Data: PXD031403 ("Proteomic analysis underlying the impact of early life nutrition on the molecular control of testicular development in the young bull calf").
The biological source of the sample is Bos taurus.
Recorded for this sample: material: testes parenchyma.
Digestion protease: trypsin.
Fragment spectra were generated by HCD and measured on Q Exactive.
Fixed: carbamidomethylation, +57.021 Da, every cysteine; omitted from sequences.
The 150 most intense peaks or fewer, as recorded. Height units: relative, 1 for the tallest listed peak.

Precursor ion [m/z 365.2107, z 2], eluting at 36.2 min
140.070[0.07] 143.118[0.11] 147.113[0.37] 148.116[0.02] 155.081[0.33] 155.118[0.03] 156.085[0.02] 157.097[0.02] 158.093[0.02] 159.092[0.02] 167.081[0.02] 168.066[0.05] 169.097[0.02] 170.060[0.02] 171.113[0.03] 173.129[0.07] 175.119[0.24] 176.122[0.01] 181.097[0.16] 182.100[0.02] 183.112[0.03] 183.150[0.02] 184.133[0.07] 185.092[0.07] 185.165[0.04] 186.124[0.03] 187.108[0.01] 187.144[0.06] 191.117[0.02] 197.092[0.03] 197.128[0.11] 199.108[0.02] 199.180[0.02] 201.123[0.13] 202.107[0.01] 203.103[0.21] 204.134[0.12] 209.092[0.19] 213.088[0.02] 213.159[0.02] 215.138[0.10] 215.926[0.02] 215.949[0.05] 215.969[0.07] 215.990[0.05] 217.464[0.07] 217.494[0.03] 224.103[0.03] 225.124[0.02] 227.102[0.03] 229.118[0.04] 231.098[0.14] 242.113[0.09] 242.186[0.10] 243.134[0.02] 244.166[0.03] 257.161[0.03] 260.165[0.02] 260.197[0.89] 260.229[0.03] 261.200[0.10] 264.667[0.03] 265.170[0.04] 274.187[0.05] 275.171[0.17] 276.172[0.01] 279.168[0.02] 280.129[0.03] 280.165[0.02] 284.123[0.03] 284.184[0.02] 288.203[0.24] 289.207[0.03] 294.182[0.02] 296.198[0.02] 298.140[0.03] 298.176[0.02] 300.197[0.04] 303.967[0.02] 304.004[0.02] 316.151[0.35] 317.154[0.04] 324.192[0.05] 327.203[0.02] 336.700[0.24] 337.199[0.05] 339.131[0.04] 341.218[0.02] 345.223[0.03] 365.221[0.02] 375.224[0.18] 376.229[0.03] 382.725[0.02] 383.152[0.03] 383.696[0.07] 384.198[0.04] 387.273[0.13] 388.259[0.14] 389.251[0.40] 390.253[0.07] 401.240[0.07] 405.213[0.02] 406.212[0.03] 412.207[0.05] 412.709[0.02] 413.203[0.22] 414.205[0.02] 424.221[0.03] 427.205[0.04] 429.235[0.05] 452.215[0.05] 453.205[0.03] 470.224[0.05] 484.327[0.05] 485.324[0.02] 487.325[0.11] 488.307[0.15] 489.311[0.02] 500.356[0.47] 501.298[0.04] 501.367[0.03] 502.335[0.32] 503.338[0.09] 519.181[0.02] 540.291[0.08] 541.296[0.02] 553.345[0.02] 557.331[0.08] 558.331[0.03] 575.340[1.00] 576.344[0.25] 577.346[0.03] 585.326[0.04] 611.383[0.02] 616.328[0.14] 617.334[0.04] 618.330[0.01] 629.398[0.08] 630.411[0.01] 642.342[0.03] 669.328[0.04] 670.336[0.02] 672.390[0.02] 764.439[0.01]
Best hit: GPSLDIK
Confidence: 0.98
PTMs: none
Matched intensity: 42%
Cleavages seen: 6 of 6
Protein's organism: Bos taurus
Residues whose order the peaks leave open: none
Fragment ions:
* 147.11 = y(1)+
* 148.12 = y(1)+ M+1
* 155.08 = b(2)+
* 156.09 = b(2)+ M+1
* 224.10 = b(3)-H2O+
* 242.11 = b(3)+
* 242.19 = y(2)-H2O+
* 260.20 = y(2)+
* 261.20 = y(2)+ M+1
* 279.17 = y(5)-H2O++
* 280.17 = int PSL-H2O
* 298.14 = int SLD-H2O
* 298.18 = int PSL
* 316.15 = int SLD
* 317.15 = int SLD M+1
* 336.70 = y(6)++
* 337.20 = y(6)++ M+1
* 375.22 = y(3)+
* 376.23 = y(3)+ M+1
* 413.20 = int PSLD
* 414.21 = int PSLD M+1
* 429.24 = int SLDI
* 452.22 = b(5)-H2O+
* 470.22 = b(5)+
* 488.31 = y(4)+
* 489.31 = y(4)+ M+1
* 557.33 = y(5)-H2O+
* 558.33 = y(5)-H2O+ M+1
* 575.34 = y(5)+
* 576.34 = y(5)+ M+1
* 577.35 = y(5)+ M+2
* 672.39 = y(6)+
Looks chimeric with: GLVGPELHDR, 3+, precursor 364.86. Ions: b(2)+ 171.11, y(1)+ 175.12, b(4)+ 327.20, y(3)+ 427.21, y(4)+ 540.29, y(5)+ 669.33